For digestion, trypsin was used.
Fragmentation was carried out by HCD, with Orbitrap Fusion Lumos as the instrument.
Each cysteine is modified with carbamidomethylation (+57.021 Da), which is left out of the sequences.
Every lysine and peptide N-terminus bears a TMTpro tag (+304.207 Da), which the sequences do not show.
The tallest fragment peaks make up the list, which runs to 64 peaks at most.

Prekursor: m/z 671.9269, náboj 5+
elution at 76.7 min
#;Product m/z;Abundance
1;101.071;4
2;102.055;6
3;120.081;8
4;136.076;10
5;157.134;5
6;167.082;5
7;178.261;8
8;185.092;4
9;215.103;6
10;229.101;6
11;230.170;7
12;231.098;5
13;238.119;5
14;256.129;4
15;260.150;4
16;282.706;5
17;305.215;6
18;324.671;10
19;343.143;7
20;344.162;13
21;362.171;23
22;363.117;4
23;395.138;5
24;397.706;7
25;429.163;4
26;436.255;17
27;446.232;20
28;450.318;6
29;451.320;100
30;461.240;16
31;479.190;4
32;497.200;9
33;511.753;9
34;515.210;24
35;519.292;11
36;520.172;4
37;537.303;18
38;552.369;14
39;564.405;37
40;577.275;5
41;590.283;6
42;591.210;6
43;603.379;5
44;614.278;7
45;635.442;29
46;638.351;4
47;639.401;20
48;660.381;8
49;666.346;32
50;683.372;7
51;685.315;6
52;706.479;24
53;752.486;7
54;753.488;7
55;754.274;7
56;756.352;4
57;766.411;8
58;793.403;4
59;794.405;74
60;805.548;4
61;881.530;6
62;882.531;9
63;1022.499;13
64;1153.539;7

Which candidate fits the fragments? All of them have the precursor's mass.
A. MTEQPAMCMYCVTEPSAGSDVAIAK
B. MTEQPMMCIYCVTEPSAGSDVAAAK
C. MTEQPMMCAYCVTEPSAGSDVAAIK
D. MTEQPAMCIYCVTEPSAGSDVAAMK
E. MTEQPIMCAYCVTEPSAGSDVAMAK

Answer: C (MTEQPMMCAYCVTEPSAGSDVAAIK). Series b and y, matched ions: 9 for A, 7 for B, 13 for C, 5 for D and 5 for E.

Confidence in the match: secure
Interpreted peaks:
imm(Q): 101.07
imm(E): 102.06
imm(Y): 136.08
PS-H2O internal: 167.08
PS internal: 185.09
DV internal: 215.10
PM internal: 229.10
TE internal: 231.10
PSA-H2O internal: 238.12
PSA internal: 256.13
y2^2: 282.71
whole tag: 305.22
MCA internal: 363.12
CAY internal: 395.14
b1: 436.26
y1: 451.32
PSAGSD internal: 515.21
b2-H2O: 519.29
PMMC internal: 520.17
b2: 537.30
y2: 564.41
PMMCA internal: 591.21
y3: 635.44
a3: 638.35
y11^2: 660.38
b3: 666.35
y4: 706.48
PMMCAY internal: 754.27
a4: 766.41
b4: 794.41
y5: 805.55
b6: 1022.50
b7: 1153.54